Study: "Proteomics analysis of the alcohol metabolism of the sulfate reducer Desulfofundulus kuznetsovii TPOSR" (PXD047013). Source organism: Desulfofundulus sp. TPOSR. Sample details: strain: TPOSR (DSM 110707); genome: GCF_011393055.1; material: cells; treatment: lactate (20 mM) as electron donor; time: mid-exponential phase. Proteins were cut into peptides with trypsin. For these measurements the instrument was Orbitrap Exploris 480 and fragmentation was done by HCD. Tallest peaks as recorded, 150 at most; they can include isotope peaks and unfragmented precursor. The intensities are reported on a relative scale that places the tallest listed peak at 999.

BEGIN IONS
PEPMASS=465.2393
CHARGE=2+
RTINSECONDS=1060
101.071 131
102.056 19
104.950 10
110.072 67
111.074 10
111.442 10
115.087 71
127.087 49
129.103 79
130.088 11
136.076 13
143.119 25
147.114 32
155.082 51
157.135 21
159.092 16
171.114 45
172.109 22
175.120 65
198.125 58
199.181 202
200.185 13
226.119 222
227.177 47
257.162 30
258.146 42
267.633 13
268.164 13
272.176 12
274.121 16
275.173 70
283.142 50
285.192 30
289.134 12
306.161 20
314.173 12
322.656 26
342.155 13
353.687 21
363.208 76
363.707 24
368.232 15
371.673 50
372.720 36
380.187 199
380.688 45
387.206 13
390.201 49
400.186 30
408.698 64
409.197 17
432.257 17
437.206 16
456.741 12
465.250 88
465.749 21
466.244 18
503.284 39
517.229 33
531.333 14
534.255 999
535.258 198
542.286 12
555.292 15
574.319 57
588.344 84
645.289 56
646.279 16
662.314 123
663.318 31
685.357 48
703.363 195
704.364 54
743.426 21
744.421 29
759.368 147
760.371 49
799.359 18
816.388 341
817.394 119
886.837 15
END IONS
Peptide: IGPQPMMR
Estimated confidence: 99%
PTMs: none; Theoretical neutral mass: 928.4623 Da; Error: +1.9 ppm; Matched intensity: 64%; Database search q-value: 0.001; Termini: one end was not made by the enzyme
Explained peaks: 101.071 imm. Q | 127.087 int(GP-CO) | 143.119 a2 | 155.082 int(GP) | 171.114 b2 | 175.120 y1 | 198.125 int(PQ-CO) | 226.119 int(PQ) | 267.633 y4(2+) | 268.164 b3 | 283.142 int(GPQ) | 289.134 y2-NH3 | 306.161 y2 | 371.673 y6-NH3(2+) | 380.187 y6(2+) | 380.688 y6(2+) iso1 | 400.186 y7-NH3(2+) | 408.698 y7(2+) | 409.197 y7(2+) iso1 | 437.206 y3 | 517.229 y4-NH3 | 534.255 y4 | 535.258 y4 iso1 | 645.289 y5-NH3 | 662.314 y5 | 663.318 y5 iso1 | 759.368 y6 | 760.371 y6 iso1 | 799.359 y7-NH3 | 816.388 y7 | 817.394 y7 iso1